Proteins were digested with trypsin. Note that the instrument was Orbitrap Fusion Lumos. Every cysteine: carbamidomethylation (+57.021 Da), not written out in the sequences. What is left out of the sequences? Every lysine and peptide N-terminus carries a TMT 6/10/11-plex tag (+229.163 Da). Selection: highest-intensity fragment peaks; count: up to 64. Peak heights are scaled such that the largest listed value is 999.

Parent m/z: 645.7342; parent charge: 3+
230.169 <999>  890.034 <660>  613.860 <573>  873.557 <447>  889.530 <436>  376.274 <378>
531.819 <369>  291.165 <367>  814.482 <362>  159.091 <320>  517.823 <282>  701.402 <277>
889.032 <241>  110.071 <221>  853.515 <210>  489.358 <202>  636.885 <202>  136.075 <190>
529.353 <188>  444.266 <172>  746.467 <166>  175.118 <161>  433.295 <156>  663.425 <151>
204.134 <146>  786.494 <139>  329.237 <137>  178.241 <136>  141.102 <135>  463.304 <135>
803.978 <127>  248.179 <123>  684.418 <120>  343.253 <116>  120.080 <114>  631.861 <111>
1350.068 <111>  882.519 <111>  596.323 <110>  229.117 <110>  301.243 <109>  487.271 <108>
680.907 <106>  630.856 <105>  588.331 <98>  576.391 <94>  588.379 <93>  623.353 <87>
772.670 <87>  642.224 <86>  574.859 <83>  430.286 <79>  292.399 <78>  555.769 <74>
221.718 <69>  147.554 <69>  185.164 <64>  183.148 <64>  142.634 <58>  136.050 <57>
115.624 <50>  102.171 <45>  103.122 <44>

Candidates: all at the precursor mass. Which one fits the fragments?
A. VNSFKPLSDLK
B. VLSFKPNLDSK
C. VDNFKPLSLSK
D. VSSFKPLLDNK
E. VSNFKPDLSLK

Choose C, VDNFKPLSLSK. Per candidate, the matched b and y ions number 5 for A, 5 for B, 11 for C, 3 for D and 6 for E.

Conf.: 99%
Explained peaks:
immonium F	120.080
cleaved tag	230.169
a1	301.243
b1	329.237
y1	376.274
b2	444.266
y2	463.304
b5^2	531.819
y3	576.391
b7^2	636.885
y4	663.425
y9^2	746.467
y10^2	803.978
y6	873.557